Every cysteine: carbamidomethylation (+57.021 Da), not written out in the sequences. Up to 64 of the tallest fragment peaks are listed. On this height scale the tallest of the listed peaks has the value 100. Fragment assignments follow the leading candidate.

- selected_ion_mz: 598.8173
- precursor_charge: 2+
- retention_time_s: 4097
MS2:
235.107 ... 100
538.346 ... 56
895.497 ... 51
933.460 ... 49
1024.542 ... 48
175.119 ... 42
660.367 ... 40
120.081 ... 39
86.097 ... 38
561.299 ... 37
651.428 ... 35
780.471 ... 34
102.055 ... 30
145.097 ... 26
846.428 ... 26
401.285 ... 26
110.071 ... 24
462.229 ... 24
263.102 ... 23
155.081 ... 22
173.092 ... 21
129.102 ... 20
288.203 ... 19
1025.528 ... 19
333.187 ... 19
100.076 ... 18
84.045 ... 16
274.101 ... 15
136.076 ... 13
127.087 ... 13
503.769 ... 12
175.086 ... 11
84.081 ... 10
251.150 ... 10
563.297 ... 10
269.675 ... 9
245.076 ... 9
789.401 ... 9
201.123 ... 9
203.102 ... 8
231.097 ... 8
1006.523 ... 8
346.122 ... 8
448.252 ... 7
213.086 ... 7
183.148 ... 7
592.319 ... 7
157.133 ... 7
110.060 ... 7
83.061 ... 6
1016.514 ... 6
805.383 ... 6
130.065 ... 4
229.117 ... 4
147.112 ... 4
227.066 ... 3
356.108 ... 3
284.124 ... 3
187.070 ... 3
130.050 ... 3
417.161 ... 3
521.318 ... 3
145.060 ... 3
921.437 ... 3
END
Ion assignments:
* 538.346 = y4
* 895.497 = y7
* 1024.542 = y8
* 175.119 = y1
* 86.097 = imm L/I
* 651.428 = y5
* 780.471 = y6
* 102.055 = imm E
* 145.097 = a2
* 401.285 = y3
* 110.071 = imm H
* 155.081 = b2-H2O
* 173.092 = b2
* 288.203 = y2
* 84.045 = imm E-H2O
* 503.769 = y8-H2O 2+
* 251.150 = LH internal
* 563.297 = y9 2+
* 245.076 = ED internal
* 203.102 = TE-CO internal
* 231.097 = TE internal
* 1006.523 = y8-H2O
* 346.122 = TED internal
* 448.252 = y7 2+
* 213.086 = TE-H2O internal
* 227.066 = ED-H2O internal
* 284.124 = b3-H2O
* 417.161 = b4
* 521.318 = y4-NH3
Possible peptides: {"ATEDELHLLR": "very high, 99%"}
Modifications: none
Molecular formula: C51H85N15O18
Precursor mass error: +0.3 ppm
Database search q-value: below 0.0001
Apparently also in the isolation window: DFSGEVVETGR (2+, m/z 598.28): b2 263.102, y3 333.187, y4 462.229, y5 561.299, y6 660.367, y8 846.428, y9 933.460

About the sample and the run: The analysed material came from Mytilus edulis. Sample details: material: digestive gland mitochondria; extract: phosphoprotein enrichment; treatment: normoxic control. Digestion of the proteins employed trypsin. Note that the instrument was Q Exactive.